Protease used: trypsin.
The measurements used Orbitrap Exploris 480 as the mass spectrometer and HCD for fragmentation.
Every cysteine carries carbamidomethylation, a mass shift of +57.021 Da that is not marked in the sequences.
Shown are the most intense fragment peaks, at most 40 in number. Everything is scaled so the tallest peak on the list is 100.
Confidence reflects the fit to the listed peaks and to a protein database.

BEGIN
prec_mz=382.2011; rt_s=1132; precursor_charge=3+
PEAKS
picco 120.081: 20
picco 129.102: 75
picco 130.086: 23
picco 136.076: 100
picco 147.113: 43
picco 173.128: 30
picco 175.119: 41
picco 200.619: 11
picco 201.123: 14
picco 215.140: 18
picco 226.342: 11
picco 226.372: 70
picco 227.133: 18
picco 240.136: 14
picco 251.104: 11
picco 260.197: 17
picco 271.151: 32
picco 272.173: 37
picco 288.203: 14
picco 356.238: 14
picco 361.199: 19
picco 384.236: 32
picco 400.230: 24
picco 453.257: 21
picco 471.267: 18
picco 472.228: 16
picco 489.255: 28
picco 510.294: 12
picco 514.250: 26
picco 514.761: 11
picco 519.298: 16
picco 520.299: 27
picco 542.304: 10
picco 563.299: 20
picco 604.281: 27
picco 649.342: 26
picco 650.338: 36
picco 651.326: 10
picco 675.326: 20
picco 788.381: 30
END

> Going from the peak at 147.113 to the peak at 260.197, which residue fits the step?
Difference 113.084, in line with leucine or isoleucine (L/I) (residue mass 113.084).

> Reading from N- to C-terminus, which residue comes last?
Lysine (K).

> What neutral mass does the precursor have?
With 1.00728 as the proton mass, (m/z − 1.00728) × 3 = 1143.581 Da.

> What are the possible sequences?
#1 VEKDYSYLK (secure)

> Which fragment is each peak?
y1-18 129.10
y1-17 130.09
imm. Y 136.08
y1 147.11
a2 201.12
y2 260.20
y4 510.29
y8-18^2 514.25
y6 788.38